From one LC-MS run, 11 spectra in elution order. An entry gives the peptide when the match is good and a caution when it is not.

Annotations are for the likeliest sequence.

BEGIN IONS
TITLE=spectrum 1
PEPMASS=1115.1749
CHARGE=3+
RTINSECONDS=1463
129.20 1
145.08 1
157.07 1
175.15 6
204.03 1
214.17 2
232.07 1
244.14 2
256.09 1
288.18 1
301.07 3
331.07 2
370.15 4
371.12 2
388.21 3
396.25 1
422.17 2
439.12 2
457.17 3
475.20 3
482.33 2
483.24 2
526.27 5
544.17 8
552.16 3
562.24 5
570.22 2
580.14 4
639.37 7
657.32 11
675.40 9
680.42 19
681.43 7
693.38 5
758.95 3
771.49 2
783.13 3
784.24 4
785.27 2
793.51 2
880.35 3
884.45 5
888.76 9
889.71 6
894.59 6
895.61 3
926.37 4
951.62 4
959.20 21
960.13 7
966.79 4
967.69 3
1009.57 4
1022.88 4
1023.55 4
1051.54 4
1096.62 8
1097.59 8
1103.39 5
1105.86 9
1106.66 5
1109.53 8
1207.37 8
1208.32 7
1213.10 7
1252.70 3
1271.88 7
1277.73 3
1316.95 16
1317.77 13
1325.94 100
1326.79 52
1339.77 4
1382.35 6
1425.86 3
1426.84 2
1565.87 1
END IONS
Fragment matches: {"145.08": "b2", "175.15": "y1", "214.17": "b3-H2O", "301.07": "b4-H2O", "388.21": "b5-H2O", "475.20": "b6-H2O", "482.33": "y4", "562.24": "b7-H2O", "580.14": "b7", "675.40": "b8-H2O", "680.42": "y6", "681.43": "y6 iso1", "693.38": "b8", "793.51": "y7", "894.59": "y8", "895.61": "y8 iso1", "1009.57": "y9", "1096.62": "y10", "1252.70": "y12", "1316.95": "y25-H2O++ or y25-NH3++", "1325.94": "y25++", "1339.77": "y13", "1382.35": "y26++", "1425.86": "y27++"}
Ranked matches:
#1 SGSSSSSIPESQSNHSNQSDSGVSDTLPTGHIR with an M+1 precursor, probability 0.40
#2 SGSSSSSIPESQSN[+0.9840]HSNQSDSGVSDTLPTGHIR, probability 0.15
#3 SGSSSSSIPESQSNHSNQ[+0.9840]SDSGVSDTLPTGHIR, probability 0.15
#4 SGSSSSSIPESQSNHSN[+0.9840]QSDSGVSDTLPTGHIR, probability 0.10
#5 none of these, probability 0.20
Precursor neutral mass: 3342.503 Da (M+1 peak)

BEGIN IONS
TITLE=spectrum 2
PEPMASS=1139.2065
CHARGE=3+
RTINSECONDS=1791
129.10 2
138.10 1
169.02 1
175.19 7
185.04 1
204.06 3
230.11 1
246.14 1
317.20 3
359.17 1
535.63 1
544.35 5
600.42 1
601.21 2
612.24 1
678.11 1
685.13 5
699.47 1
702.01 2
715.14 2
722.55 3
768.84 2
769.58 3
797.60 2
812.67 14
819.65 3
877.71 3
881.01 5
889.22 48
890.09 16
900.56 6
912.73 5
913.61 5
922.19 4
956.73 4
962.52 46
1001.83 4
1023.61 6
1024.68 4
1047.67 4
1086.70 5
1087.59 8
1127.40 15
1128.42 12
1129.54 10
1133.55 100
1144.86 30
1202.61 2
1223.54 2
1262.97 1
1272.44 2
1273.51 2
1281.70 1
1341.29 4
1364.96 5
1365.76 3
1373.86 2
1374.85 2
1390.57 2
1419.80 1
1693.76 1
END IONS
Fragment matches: {"175.19": "y1", "246.14": "b2", "317.20": "b3", "544.35": "y10++", "685.13": "y13++", "812.67": "y16++", "962.52": "y27+++", "1087.59": "y10", "1127.40": "b11", "1128.42": "b11 iso1", "1144.86": "y21++"}
Ranked matches:
#1 MNAVDSVHSADSRYEESPAPALPQTSGASQRR with an M+1 precursor, probability 0.30
#2 MNAVDSVHSADSRYEESPAPALPQ[+0.9840]TSGASQRR, probability 0.15
#3 MNAVDSVHSADSR[+0.9840]YEESPAPALPQTSGASQRR, probability 0.15
#4 MNAVDSVHSADSRYEESPAPALPQTSGASQ[+0.9840]RR, probability 0.05
#5 none of these, probability 0.35
Precursor neutral mass: 3414.598 Da (M+1 peak)

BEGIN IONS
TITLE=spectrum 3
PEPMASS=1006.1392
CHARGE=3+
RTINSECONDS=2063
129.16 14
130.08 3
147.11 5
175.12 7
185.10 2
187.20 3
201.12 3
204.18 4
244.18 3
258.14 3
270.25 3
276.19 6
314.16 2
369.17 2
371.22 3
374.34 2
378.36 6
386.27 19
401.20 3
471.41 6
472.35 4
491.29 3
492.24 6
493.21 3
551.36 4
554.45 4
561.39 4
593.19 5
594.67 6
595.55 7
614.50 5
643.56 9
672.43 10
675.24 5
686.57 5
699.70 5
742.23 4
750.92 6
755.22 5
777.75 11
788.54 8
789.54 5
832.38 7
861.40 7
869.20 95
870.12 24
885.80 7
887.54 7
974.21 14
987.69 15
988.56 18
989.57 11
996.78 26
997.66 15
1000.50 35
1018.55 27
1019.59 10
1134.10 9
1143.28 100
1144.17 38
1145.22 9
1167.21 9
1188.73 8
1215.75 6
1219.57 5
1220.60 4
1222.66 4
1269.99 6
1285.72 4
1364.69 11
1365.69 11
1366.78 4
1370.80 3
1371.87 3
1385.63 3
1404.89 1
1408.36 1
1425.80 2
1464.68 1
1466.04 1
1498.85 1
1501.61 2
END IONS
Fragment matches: {"175.12": "y1", "187.20": "b3++", "276.19": "y2", "492.24": "y4", "554.45": "y9++", "593.19": "y5", "672.43": "b6", "750.92": "y12++", "832.38": "y7-NH3", "1365.69": "y25++", "1370.80": "b25++", "1385.63": "y11"}
Ranked matches:
#1 ERSLSVPTDSGVTSVDYDEEQKTSETR with an M+1 precursor, probability 0.99
Elemental formula: C123H199N35O53; Theoretical neutral mass: 3014.3952 Da; Precursor neutral mass: 3015.396 Da (M+1 peak); Residues the ladder does not order: E1-R2, L4-V6, P7-V15, Y17-D18, E19-K22, S24-E25

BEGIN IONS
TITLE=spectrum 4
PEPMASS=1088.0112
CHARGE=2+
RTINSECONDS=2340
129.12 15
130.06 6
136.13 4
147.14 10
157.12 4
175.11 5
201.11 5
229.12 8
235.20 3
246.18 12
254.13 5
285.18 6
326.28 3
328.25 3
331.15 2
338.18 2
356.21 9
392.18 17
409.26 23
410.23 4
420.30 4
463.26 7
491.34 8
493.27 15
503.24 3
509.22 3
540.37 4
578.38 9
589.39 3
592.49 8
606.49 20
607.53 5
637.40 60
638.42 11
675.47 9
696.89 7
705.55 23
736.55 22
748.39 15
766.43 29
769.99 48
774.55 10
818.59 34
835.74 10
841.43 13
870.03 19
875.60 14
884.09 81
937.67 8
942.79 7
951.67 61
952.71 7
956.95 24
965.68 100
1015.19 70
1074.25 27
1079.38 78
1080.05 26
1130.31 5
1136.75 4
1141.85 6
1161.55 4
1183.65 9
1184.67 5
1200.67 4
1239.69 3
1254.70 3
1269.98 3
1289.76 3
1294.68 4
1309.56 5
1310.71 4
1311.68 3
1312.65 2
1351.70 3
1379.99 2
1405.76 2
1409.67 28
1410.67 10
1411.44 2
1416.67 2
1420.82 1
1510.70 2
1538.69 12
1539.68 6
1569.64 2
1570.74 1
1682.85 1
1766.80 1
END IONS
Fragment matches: {"129.12": "a1 or y1-H2O", "136.13": "Imm-Y", "147.14": "y1", "229.12": "y2-NH3", "246.18": "y2", "285.18": "b2", "328.25": "a3", "338.18": "b3-H2O", "356.21": "b3", "392.18": "y3-NH3", "409.26": "y3", "410.23": "y3 iso1", "491.34": "b4-H2O", "509.22": "b4", "540.37": "y4", "637.40": "y5", "638.42": "y5 iso1", "748.39": "y6", "769.99": "b14++", "818.59": "b15++", "884.09": "b16++", "965.68": "b17++", "1015.19": "b18++", "1079.38": "prec-H2O++", "1294.68": "b12-H2O", "1312.65": "b12", "1351.70": "y12", "1409.67": "b13-H2O", "1510.70": "a14", "1538.69": "b14", "1539.68": "b14 iso1", "1766.80": "b16"}
Ranked matches:
#1 RQAH[+15.9949]LCVLASNCDE[-18.0106]PMYVK, probability 0.90
Elemental formula: C92H147N27O28S3; Theoretical neutral mass: 2174.0071 Da; Precursor neutral mass: 2174.008 Da; Residues the ladder does not order: R1-Q2, L5-V7, L8-C12

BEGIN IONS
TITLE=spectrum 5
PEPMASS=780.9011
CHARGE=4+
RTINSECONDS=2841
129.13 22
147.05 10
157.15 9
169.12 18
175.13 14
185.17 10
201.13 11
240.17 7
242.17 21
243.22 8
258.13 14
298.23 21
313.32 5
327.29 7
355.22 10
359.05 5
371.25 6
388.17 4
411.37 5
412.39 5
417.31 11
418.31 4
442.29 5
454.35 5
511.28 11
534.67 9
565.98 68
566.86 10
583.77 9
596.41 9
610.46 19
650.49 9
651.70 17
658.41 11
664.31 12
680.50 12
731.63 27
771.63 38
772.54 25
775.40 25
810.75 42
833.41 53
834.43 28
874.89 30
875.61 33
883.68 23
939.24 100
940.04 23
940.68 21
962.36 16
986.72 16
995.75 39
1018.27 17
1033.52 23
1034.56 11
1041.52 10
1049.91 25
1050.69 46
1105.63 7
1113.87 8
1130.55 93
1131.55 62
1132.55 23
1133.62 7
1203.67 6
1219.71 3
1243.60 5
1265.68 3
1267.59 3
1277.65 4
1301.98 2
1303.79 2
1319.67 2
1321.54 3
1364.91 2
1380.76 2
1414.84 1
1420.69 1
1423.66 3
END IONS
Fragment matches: {"157.15": "a2 or y1-H2O", "175.13": "y1", "185.17": "b2", "242.17": "b3", "327.29": "a4", "355.22": "b4", "417.31": "y3", "454.35": "b5", "565.98": "y10++", "583.77": "b19+++", "610.46": "b6", "664.31": "b21+++", "731.63": "b16++", "775.40": "b17++", "810.75": "b18++", "833.41": "y7", "834.43": "y7 iso1", "874.89": "b19++", "939.24": "b20++", "962.36": "y8", "986.72": "b21-H2O++ or b10-NH3", "995.75": "b21++", "1033.52": "y9", "1034.56": "y9 iso1", "1130.55": "y10", "1131.55": "y10 iso1", "1243.60": "y11"}
Ranked matches:
#1 ALGLVRPKPAGGTAGDSAEQLPAEPCSELER with an M+1 precursor, probability 0.90
Elemental formula: C132H219N39O46S; Theoretical neutral mass: 3118.5717 Da; Precursor neutral mass: 3119.575 Da (M+1 peak); Residues the ladder does not order: A1-L2, P7-D16, P25-E28, L29-E30

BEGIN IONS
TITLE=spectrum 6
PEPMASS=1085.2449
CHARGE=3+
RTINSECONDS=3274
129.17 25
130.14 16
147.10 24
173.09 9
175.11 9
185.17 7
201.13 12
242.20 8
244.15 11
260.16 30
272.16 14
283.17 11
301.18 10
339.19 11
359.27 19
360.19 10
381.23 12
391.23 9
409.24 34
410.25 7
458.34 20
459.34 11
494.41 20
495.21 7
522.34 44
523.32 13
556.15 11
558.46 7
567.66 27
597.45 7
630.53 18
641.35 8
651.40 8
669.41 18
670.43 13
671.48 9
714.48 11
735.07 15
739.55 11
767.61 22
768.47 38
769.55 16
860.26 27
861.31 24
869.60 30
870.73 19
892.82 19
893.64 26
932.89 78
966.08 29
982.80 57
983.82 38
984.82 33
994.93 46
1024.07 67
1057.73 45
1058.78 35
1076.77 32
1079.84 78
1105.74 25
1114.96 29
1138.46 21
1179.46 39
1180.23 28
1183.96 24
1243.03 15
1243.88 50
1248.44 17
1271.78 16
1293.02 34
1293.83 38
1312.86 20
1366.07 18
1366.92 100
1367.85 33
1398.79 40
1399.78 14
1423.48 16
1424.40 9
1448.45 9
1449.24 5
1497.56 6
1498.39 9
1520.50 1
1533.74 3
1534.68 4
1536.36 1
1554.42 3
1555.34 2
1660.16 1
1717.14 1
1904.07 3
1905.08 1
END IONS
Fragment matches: {"129.17": "y1-H2O", "147.10": "y1", "185.17": "b2", "242.20": "y2-H2O", "244.15": "a3", "260.16": "y2", "272.16": "b3", "359.27": "y3", "381.23": "a4", "391.23": "b4-H2O", "409.24": "b4", "410.25": "b4 iso1", "458.34": "y4", "494.41": "a5", "522.34": "b5", "523.32": "b5 iso1", "558.46": "y10++", "630.53": "y6", "641.35": "a6", "651.40": "b6-H2O", "669.41": "b6", "735.07": "b13++", "768.47": "b7", "769.55": "b7 iso1", "893.64": "y17++", "932.89": "b26+++", "966.08": "b27+++", "994.93": "y27+++", "1024.07": "y28+++", "1114.96": "y21++", "1138.46": "b10", "1179.46": "y22++", "1183.96": "b22++", "1243.88": "y23++", "1248.44": "b23++", "1293.02": "y24++", "1312.86": "b24++", "1366.92": "y25++", "1398.79": "b26++", "1423.48": "y26++", "1448.45": "b27++", "1554.42": "b29++"}
Ranked matches:
#1 LASHIFVKEISQDSLAARDGN[+0.9840]IQEGDVVLK, probability 0.70
#2 LASHIFVKEISQDSLAARDGNIQ[+0.9840]EGDVVLK, probability 0.10
#3 none of these, probability 0.20
The doubt is over which residue is modified.
Precursor neutral mass: 3252.713 Da

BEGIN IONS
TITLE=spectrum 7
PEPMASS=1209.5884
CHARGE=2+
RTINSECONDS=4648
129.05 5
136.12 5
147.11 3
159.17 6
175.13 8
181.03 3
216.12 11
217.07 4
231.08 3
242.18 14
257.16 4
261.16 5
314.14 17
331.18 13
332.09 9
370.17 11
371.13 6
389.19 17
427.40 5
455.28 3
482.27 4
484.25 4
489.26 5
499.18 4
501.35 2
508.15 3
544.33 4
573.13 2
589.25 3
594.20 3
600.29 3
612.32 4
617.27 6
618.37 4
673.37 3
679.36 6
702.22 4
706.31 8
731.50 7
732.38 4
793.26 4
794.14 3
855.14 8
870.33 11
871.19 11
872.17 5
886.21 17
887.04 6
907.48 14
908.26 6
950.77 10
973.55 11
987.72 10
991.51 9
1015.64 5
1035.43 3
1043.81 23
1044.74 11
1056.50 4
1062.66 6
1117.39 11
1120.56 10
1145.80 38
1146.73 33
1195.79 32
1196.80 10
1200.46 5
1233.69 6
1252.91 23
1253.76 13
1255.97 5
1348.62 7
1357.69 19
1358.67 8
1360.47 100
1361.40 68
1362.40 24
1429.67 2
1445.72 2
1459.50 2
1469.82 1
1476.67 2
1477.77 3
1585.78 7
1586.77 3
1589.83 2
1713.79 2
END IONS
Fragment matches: {"129.05": "y1-H2O", "147.11": "y1", "242.18": "b2", "257.16": "y2-H2O", "370.17": "y3-H2O", "484.25": "b4", "489.26": "y4", "600.29": "y5-NH3", "731.50": "y6", "732.38": "y6 iso1", "973.55": "y8-H2O", "991.51": "y8", "1120.56": "y9", "1233.69": "y10", "1348.62": "y11", "1476.67": "y12", "1589.83": "y13"}
Ranked matches:
#1 IQQ[+0.9840]LESELQDLEMENQTLQK, probability 0.40
#2 IQQLESELQ[+0.9840]DLEMENQTLQK, probability 0.25
#3 IQQLESELQDLEMENQTLQK with an M+1 precursor, probability 0.10
#4 none of these, probability 0.25
Precursor neutral mass: 2417.162 Da

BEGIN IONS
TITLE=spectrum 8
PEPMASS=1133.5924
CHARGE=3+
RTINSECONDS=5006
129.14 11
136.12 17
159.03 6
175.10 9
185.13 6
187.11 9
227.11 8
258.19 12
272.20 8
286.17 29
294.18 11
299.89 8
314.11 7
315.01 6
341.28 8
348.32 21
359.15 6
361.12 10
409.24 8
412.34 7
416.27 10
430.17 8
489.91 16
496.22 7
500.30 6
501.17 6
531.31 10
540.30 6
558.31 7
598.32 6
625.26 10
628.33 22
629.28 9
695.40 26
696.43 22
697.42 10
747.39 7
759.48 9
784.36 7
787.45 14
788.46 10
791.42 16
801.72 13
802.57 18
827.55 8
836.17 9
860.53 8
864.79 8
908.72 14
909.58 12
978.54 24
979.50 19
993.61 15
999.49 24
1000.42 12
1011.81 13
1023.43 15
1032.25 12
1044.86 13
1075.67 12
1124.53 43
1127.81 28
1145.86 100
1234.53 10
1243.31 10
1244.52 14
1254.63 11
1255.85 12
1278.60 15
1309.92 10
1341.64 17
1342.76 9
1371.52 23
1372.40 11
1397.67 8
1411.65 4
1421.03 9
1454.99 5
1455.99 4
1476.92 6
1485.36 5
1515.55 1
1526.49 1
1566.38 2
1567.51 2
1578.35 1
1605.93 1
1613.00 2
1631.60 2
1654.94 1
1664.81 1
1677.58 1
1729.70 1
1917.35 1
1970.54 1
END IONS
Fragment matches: {"129.14": "y1-H2O", "159.03": "b2", "286.17": "y2-NH3", "341.28": "b4-H2O", "359.15": "b4", "412.34": "b5-H2O", "416.27": "y3", "430.17": "b5", "531.31": "y4", "540.30": "b6-H2O", "558.31": "b6", "747.39": "y6", "836.17": "y15++", "860.53": "y7", "864.79": "b16++", "1127.81": "prec-H2O+++", "1234.53": "b23++", "1244.52": "y11", "1278.60": "y22++", "1371.52": "y24++", "1485.36": "y26++"}
Ranked matches:
#1 SASLAQVN[+0.9840]AMLREQLDQANLANQALSEDIRK, probability 0.50
#2 SASLAQVNAMLREQLDQANLANQALSEDIRK with an M+1 precursor, probability 0.40
A deamidated peptide is hard to tell from a heavier isotope of the unmodified one.
Precursor neutral mass: 3397.755 Da

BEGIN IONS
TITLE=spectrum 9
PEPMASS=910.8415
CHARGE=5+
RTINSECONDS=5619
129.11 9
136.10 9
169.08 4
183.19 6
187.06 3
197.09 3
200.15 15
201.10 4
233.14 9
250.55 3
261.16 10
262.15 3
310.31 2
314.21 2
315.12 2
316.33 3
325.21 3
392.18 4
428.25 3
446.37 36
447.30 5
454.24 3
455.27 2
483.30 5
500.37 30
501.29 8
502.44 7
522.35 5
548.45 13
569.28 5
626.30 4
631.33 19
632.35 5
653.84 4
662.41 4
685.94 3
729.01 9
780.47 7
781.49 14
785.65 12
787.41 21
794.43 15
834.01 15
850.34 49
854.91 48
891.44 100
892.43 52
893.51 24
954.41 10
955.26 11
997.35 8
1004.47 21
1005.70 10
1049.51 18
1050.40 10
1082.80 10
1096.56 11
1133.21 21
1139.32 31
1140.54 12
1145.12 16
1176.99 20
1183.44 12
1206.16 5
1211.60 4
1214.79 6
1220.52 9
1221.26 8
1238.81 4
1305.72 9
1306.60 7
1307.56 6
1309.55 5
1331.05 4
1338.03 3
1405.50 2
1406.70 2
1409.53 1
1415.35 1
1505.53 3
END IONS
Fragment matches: {"136.10": "Imm-Y", "183.19": "b2-NH3", "200.15": "b2", "316.33": "y5++", "428.25": "b4", "446.37": "y7++", "483.30": "y4-NH3", "500.37": "y4", "501.29": "y4 iso1", "631.33": "y5", "632.35": "y5 iso1", "729.01": "b14++", "785.65": "b15++", "794.43": "y6", "891.44": "y7", "892.43": "y7 iso1", "1004.47": "y8", "1049.51": "b19++ or b27+++", "1145.12": "b30+++", "1220.52": "b32+++", "1305.72": "y11", "1306.60": "y11 iso1"}
Ranked matches:
#1 AQLDNKTDSTGTHSLYTTYKDFELMFHVSTLLPYMPNNR with an M+1 precursor, probability 0.60
#2 AQLDN[+0.9840]KTDSTGTHSLYTTYKDFELMFHVSTLLPYMPNNR, probability 0.10
#3 none of these, probability 0.30
A deamidated peptide is hard to tell from a heavier isotope of the unmodified one.
Precursor neutral mass: 4549.171 Da (M+1 peak)

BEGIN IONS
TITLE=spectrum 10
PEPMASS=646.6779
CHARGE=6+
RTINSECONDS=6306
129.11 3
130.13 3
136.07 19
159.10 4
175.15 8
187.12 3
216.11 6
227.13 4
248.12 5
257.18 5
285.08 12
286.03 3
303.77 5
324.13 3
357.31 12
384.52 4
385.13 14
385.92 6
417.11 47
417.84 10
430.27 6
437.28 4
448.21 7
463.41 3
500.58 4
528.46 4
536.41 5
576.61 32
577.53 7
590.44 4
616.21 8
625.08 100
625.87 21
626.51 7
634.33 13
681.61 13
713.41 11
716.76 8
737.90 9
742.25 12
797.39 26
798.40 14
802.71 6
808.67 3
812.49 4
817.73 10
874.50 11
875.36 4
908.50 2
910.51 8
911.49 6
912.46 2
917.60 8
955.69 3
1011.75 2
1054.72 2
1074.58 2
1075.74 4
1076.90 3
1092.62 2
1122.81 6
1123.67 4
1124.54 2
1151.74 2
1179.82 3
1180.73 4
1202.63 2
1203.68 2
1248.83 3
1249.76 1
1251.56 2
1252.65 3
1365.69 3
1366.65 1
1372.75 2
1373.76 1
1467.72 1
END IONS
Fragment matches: {"136.07": "Imm-Y", "159.10": "Imm-W", "175.15": "y1", "257.18": "a2", "285.08": "b2", "357.31": "y6++", "430.27": "b3-H2O", "448.21": "b3", "463.41": "y8++", "576.61": "y10++", "625.08": "y11++", "634.33": "b4", "681.61": "y12++", "713.41": "y6", "797.39": "b5", "798.40": "b5 iso1", "812.49": "y7", "817.73": "y20+++", "874.50": "y22+++", "910.51": "b6", "911.49": "b6 iso1", "917.60": "y23+++", "1054.72": "y9", "1151.74": "y10", "1248.83": "y11", "1249.76": "y11 iso1"}
Ranked matches:
#1 HFYWYLTNEGIQYLRDYLHLPPEIVPATLRR with an M+1 precursor, probability 0.95
Elemental formula: C184H269N47O46; Theoretical neutral mass: 3873.0155 Da; Precursor neutral mass: 3874.024 Da (M+1 peak); Residues the ladder does not order: H1-F2, T7-N8, G10-I11, Q12-H19, P26-R30

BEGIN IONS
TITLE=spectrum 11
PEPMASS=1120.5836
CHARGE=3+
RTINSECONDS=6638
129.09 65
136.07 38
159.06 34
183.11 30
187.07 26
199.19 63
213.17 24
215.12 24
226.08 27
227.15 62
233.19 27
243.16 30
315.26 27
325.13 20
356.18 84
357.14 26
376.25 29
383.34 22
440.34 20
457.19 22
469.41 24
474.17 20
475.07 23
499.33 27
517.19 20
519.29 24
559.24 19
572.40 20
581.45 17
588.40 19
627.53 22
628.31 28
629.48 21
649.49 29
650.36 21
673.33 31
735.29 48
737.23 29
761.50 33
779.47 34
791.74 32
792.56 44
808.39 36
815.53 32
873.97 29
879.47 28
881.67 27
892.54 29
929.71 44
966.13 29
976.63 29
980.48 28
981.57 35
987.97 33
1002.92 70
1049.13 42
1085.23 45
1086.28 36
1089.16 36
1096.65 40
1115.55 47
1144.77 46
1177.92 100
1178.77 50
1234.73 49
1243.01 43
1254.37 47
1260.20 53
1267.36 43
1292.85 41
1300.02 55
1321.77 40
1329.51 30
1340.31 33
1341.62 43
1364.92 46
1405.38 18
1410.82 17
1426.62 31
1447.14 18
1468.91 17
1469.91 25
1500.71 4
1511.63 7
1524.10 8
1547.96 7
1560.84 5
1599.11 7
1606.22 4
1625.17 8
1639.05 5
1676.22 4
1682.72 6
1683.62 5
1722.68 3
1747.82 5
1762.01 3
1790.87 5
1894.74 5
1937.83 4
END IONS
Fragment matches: {"129.09": "y1-H2O", "136.07": "Imm-Y", "187.07": "y3++", "199.19": "a2", "227.15": "b2", "356.18": "b3", "357.14": "b3 iso1", "469.41": "b4", "559.24": "y5", "761.50": "b6", "792.56": "y14++", "892.54": "b7", "929.71": "y8", "1085.23": "y19++", "1177.92": "y21++", "1234.73": "y22++", "1300.02": "y23++", "1364.92": "y24++", "1469.91": "y13", "1682.72": "y15", "1683.62": "y15 iso1"}
Ranked matches:
#1 LLEIYEMLGEEEDIVNPSNELIKEGQ[+0.9840]ILK, probability 0.60
#2 LLEIYEMLGEEEDIVNPSN[+0.9840]ELIKEGQILK, probability 0.15
#3 LLEIYEMLGEEEDIVN[+0.9840]PSNELIKEGQILK, probability 0.10
#4 none of these, probability 0.15
The doubt is over which residue is modified.
Precursor neutral mass: 3358.729 Da

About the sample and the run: Sample from Mus musculus. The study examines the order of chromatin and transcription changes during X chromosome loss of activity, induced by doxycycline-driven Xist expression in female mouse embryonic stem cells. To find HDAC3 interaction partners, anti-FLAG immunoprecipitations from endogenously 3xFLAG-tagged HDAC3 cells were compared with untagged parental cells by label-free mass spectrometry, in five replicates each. The sample: strain: TX1072 female embryonic stem cell line or derived clone; material: embryonic stem cell nuclear extract; extract: anti-FLAG immunoprecipitation, on-bead digest. Digestion of the proteins employed trypsin. Tandem mass spectra were obtained on Orbitrap Fusion by means of HCD fragmentation. Fragments were measured at unit resolution, so match them within 0.5 m/z.